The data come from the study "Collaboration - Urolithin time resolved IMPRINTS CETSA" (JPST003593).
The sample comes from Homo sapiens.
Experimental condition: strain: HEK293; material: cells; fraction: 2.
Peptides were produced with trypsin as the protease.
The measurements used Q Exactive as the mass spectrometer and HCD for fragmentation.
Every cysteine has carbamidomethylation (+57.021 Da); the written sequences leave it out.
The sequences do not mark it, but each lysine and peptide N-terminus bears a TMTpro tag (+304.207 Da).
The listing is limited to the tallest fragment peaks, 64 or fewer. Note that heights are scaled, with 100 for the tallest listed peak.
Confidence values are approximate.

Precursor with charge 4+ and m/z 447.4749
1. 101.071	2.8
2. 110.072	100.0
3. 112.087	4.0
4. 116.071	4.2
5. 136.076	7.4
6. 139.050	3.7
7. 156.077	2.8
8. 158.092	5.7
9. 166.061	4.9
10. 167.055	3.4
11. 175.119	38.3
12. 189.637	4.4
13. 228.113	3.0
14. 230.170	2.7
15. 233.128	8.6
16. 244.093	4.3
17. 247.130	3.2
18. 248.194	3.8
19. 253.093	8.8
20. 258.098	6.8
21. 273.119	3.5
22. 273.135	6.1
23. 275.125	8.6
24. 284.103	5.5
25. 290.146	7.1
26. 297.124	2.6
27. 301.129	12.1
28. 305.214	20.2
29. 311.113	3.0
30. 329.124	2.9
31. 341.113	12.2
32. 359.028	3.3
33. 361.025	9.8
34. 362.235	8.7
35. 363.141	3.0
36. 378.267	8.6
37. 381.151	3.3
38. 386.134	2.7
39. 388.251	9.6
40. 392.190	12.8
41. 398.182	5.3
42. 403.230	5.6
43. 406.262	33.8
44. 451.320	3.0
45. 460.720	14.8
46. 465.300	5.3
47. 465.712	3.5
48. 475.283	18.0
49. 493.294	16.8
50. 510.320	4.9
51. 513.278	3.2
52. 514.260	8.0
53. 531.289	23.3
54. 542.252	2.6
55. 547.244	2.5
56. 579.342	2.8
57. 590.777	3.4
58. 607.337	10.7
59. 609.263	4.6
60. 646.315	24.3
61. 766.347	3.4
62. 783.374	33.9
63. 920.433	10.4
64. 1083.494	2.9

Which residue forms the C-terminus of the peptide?
It is arginine (R).

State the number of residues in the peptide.
Number of residues: 12.

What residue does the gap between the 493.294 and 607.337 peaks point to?
The step is 114.043; asparagine (N) has residue mass 114.043 and matches it.

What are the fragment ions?
101.071 imm(Q); 110.072 imm(H); 112.087 imm(R-NH3); 136.076 imm(Y); 158.092 y1-NH3+; 175.119 y1+; 244.093 internal DQ; 247.130 internal HH-CO; 253.093 internal HD; 273.119 y2-NH3+; 273.135 internal YH-CO; 275.125 internal HH; 290.146 y2+; 301.129 internal YH; 305.214 intact tag; 378.267 a1+; 381.151 internal HDQ; 392.190 y6++; 398.182 internal PYH; 403.230 y3+; 406.262 b1+; 460.720 y7++; 465.300 a2+; 475.283 b2-H2O+; 493.294 b2+; 513.278 y4-H2O+; 514.260 y4-NH3+; 531.289 y4+; 542.252 y8++; 579.342 a3+; 590.777 y9++; 607.337 b3+; 646.315 y5+; 766.347 y6-NH3+; 783.374 y6+; 920.433 y7+; 1083.494 y8+

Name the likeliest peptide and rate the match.
TSNPYHHDQLDR - 0.99

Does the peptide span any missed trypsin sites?
No missed sites.

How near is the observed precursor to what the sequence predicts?
Calculated m/z 447.4753 implies an error of -0.8 ppm.

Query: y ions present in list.
y1, y2, y3, y4, y5, y6, y7, y8 and y9.

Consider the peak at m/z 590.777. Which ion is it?
The identity of the m/z 590.777 peak is y9++: the last 9 residues (PYHHDQLDR), charge 2+.